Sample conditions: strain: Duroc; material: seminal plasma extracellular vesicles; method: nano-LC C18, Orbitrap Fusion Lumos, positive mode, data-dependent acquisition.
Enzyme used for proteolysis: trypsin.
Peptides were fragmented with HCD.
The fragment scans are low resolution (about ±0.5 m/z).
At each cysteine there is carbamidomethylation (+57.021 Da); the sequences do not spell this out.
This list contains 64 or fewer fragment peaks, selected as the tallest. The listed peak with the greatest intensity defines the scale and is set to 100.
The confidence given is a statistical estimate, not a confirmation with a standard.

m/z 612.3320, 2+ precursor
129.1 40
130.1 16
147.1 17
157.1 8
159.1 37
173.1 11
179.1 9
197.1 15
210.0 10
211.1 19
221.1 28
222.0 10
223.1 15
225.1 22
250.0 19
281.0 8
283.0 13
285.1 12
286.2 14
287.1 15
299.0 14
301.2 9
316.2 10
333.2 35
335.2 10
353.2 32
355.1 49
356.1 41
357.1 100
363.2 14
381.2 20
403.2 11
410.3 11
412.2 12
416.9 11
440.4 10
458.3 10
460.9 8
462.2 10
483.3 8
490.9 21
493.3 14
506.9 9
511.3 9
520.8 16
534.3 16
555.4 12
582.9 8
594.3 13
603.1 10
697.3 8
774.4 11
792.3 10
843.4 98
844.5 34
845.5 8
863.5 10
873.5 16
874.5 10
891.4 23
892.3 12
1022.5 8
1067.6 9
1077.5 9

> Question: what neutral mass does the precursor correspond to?
The neutral mass is 1222.649 Da, from (m/z − 1.00728) × 2.

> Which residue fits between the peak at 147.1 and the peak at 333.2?
The gap amounts to 186.1; the matching residue is tryptophan (W) at residue mass 186.1.

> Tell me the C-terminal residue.
Lysine (K)

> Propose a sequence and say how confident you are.
1. GVSHPLNSVWK 0.99

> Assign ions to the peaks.
* 129.1 = a2
* 147.1 = y1
* 157.1 = b2
* 159.1 = imm W
* 316.2 = y2-NH3
* 333.2 = y2
* 353.2 = a4 or b7^2
* 363.2 = b4-H2O
* 381.2 = b4
* 490.9 = y8^2
* 534.3 = y9^2
* 774.4 = b8-H2O
* 792.3 = b8
* 843.4 = y7
* 844.5 = y7 M+1
* 873.5 = b9-H2O
* 874.5 = b9-H2O M+1
* 891.4 = b9
* 892.3 = b9 M+1
* 1067.6 = y9
* 1077.5 = b10

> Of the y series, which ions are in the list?
y1, y2, y7, y8 and y9.

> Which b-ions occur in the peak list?
b2, b4, b8, b9 and b10.

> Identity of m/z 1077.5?
Ion b10 is the peak at m/z 1077.5: the first 10 residues (GVSHPLNSVW), charge 1+.